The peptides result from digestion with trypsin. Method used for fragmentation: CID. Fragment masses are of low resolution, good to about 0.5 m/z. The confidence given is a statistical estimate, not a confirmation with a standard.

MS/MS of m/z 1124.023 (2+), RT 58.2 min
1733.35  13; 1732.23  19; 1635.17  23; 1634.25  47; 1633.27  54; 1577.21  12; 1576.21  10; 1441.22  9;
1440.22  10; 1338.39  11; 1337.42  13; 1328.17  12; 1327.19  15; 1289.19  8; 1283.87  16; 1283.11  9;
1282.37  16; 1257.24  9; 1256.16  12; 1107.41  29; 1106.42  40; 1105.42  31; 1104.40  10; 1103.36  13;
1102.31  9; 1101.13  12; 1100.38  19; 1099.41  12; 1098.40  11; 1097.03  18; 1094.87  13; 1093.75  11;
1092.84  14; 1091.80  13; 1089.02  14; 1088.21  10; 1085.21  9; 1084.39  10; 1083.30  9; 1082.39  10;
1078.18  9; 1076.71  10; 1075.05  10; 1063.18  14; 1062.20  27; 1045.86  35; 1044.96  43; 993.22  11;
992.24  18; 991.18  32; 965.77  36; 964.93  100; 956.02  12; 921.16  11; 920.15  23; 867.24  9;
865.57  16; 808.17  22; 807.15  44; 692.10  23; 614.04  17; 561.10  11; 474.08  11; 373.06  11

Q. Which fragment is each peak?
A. 373.06 y3, 474.08 y4, 561.10 y5, 614.04 b6, 692.10 y6, 807.15 y7, 808.17 y7+i, 920.15 y8, 921.16 y8+i, 964.93 y19^2, 991.18 y9, 992.24 y9+i, 1044.96 y20^2, 1062.20 y10, 1063.18 y10+i, 1256.16 b13, 1257.24 b13+i, 1327.19 b14, 1328.17 b14+i

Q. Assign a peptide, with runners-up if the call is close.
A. SAC(cam)PVVGGDDNLAALDMSTPTR
Probability: 99%